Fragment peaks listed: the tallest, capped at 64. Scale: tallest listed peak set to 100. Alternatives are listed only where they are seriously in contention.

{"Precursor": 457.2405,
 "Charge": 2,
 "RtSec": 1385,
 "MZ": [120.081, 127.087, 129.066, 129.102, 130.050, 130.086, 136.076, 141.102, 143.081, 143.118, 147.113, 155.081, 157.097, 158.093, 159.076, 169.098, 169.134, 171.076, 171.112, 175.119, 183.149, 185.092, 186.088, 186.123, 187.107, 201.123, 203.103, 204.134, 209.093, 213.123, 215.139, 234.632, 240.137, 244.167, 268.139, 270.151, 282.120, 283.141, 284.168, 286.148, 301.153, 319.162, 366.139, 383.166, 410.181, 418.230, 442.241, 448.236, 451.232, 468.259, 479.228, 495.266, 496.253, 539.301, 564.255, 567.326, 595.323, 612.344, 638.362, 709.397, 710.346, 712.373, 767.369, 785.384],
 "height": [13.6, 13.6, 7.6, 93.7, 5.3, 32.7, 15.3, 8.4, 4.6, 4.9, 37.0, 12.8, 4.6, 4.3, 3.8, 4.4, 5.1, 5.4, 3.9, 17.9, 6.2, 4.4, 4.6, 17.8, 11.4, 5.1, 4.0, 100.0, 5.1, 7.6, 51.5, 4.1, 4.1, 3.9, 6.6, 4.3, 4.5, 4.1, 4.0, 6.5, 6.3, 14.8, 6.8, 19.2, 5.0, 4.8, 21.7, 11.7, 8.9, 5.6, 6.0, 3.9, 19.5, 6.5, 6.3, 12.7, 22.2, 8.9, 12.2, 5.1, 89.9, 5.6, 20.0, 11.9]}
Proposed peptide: (-17.03)-QRDIVDGK 99%
Modified residues: cyclisation to pyroglutamate on the N-terminus | Elemental formula: C38H64N12O14 | Matched intensity: 60% | Backbone bonds with an ion: 6 of 7
Annotated peaks: 147.113 (y1), 204.134 (y2), 319.162 (y3), 418.230 (y4), 268.139 (b2), 383.166 (b3), 496.253 (b4), 595.323 (b5), 710.346 (b6), 767.369 (b7), 129.102 (y1-H2O), 130.086 (y1-NH3), 186.123 (y2-H2O), 187.107 (y2-NH3), 301.153 (y3-H2O), 366.139 (b3-NH3), 479.228 (b4-NH3), 468.259 (a4), 567.326 (a5), 448.236 (precursor-H2O^2)

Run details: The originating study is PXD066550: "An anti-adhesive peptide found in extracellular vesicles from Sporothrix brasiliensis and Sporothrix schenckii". Organism: Sporothrix sp. Protease used: trypsin. Instrument: Orbitrap Exploris 480 (fragmentation by HCD).